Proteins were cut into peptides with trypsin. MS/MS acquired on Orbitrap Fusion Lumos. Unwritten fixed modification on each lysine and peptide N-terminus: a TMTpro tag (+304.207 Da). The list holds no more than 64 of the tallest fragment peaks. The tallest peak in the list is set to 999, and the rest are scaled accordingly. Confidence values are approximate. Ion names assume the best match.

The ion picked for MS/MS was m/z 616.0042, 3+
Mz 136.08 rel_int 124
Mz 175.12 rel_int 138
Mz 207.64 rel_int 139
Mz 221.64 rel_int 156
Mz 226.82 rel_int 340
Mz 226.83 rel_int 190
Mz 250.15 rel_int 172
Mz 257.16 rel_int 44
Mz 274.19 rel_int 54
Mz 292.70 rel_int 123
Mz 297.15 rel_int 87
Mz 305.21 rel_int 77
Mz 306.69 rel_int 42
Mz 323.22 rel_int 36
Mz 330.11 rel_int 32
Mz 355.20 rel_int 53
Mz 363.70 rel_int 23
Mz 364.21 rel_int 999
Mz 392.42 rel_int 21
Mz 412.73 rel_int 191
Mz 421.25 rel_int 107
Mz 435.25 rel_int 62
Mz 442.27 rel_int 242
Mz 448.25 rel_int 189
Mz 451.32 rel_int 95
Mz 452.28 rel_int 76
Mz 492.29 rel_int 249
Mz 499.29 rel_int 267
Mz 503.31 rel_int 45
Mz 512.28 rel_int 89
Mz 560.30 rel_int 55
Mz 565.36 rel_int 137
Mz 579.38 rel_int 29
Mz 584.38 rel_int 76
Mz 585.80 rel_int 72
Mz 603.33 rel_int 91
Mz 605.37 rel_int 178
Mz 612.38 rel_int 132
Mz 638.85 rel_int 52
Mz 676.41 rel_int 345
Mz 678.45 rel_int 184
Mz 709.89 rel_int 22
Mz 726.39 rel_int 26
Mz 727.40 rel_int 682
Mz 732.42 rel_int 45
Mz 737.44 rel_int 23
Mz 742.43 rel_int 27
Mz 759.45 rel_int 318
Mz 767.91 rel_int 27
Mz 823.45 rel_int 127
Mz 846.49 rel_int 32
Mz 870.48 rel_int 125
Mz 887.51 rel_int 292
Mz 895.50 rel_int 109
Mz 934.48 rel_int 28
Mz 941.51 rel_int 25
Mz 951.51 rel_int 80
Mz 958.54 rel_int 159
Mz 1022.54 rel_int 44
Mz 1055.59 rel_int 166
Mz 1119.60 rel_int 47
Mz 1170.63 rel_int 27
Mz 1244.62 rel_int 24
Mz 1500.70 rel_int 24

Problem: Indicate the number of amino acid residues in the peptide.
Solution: Residues: 14.

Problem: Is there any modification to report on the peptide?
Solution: Yes, as follows: oxidation on M8.

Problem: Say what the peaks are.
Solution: y(1) (175.12), y(2) (274.19), y(3) (421.25), y(4) (492.29), y(5) (605.37), y(6) (676.41), y(7) (823.45), y(8) (951.51), y(9) (1022.54), y(10) (1119.60), y(10)++ (560.30), b(1) (442.27), b(1)++ (221.64), b(2) (499.29), b(2)++ (250.15), b(3) (612.38), b(3)++ (306.69), b(4) (727.40), b(4)++ (364.21), b(5)++ (412.73), b(6) (895.50), b(6)++ (448.25), b(7)++ (512.28), b(8)++ (585.80), y(2)-NH3 (257.16), y(7)-CH4SO (759.45), y(8)-CH4SO (887.51), y(8)-NH3 (934.48), y(9)-CH4SO (958.54), y(10)-CH4SO (1055.59), y(11)-CH4SO (1170.63), b(4)-H2O++ (355.20), a(3) (584.38), internal-PAQ (297.15), cleaved tag (305.21)

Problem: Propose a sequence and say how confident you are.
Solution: HGLDPAQM(+15.99)ALAFVR (confidence 0.99)

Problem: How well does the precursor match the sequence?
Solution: Referenced to the computed m/z of 616.0037, the error is +0.9 ppm.

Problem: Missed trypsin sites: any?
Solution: No site was missed.

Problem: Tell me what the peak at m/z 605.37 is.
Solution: Peak m/z 605.37 -> y(5): the last 5 residues (LAFVR), charge 1+.